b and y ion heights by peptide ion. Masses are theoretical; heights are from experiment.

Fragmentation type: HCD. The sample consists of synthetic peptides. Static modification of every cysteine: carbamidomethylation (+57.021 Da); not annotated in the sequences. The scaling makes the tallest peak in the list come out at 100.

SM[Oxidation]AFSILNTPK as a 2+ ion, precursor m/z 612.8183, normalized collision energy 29
```text
147.113(2) [y1]
235.075(72) [b2]
244.166(17) [y2]
306.112(49) [b3]
345.213(9) [y3]
453.180(8) [b4]
459.256(11) [y4]
460.266(2) [y8(2+)]
540.212(3) [b5]
569.302(4) [y10(2+)]
572.340(23) [y5]
653.296(1) [b6]
685.424(15) [y6]
772.456(63) [y7]
919.525(52) [y8]
981.471(1) [b9]
990.562(100) [y9]
```

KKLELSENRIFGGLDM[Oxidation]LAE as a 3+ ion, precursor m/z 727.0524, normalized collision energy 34
```text
129.102(42) [b2(2+)]
148.060(49) [y1]
219.098(33) [y2]
257.197(9) [b2]
370.281(8) [b3]
499.324(4) [b4]
549.817(7) [b9(2+)]
606.359(5) [b10(2+)]
612.408(7) [b5]
679.893(15) [b11(2+)]
699.440(4) [b6]
708.404(7) [b12(2+)]
736.915(29) [b13(2+)]
793.457(24) [b14(2+)]
850.970(100) [b15(2+)]
924.488(49) [b16(2+)]
981.030(7) [b17(2+)]
```

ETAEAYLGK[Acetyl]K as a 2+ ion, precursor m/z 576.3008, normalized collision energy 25
```text
147.113(18) [y1]
231.098(18) [b2]
302.135(8) [b3]
317.218(8) [y2]
374.240(64) [y3]
425.737(7) [y7(2+)]
431.177(5) [b4]
461.256(17) [y8(2+)]
487.324(64) [y4]
502.214(14) [b5]
511.779(7) [y9(2+)]
650.387(96) [y5]
665.278(3) [b6]
721.424(100) [y6]
850.467(44) [y7]
921.504(56) [y8]
1022.552(5) [y9]
```

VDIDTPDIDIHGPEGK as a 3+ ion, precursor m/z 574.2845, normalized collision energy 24
```text
204.134(6) [y2]
215.103(45) [b2]
312.659(2) [y6(2+)]
328.187(8) [b3]
369.201(6) [y7(2+)]
426.714(1) [y8(2+)]
430.230(2) [y4]
443.214(7) [b4]
483.256(5) [y9(2+)]
487.251(12) [y5]
540.770(3) [y10(2+)]
544.261(6) [b5]
589.296(100) [y11(2+)]
624.310(7) [y6]
639.820(67) [y12(2+)]
697.333(89) [y13(2+)]
737.394(5) [y7]
753.875(87) [y14(2+)]
811.389(56) [y15(2+)]
852.421(7) [y8]
965.505(3) [y9]
1080.532(2) [y10]
1177.585(13) [y11]
```